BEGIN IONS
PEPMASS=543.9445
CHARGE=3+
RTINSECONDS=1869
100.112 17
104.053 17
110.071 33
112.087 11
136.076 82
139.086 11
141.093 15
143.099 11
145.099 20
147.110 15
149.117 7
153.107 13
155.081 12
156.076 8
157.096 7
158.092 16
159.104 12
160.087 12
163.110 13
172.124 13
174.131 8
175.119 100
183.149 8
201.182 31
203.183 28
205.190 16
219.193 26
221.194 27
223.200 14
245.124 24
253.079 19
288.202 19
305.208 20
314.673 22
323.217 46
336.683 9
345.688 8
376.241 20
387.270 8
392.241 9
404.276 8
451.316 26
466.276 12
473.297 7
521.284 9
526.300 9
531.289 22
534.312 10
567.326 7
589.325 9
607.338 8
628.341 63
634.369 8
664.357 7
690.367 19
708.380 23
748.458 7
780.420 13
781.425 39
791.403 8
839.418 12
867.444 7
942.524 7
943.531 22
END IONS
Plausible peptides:
1. (+304.21)-SGGTTMYPGLADR (low)
2. (+304.21)-SGGTTMYPGIADR (low)
Peak annotations, taking the likeliest candidate: 175.119 y1, 136.076 Imm-Y, 628.341 y6, 708.380 b5, 531.289 y5, 314.673 y6^2+, 690.367 b5-18, 104.053 Imm-M, 158.092 y1-17, 839.418 b6, 112.087 Imm-R-17, 392.241 b1, 589.325 b4-18, 791.403 y7, 607.338 b4

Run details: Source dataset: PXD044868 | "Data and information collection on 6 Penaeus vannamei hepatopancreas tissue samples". Source organism: Penaeus vannamei. Conditions of this sample: material: hepatopancreas; treatment: white spot syndrome virus infection; time: 12 h post infection. Proteolysis was carried out with trypsin. The mass spectrometer used for acquisition was Q Exactive HF.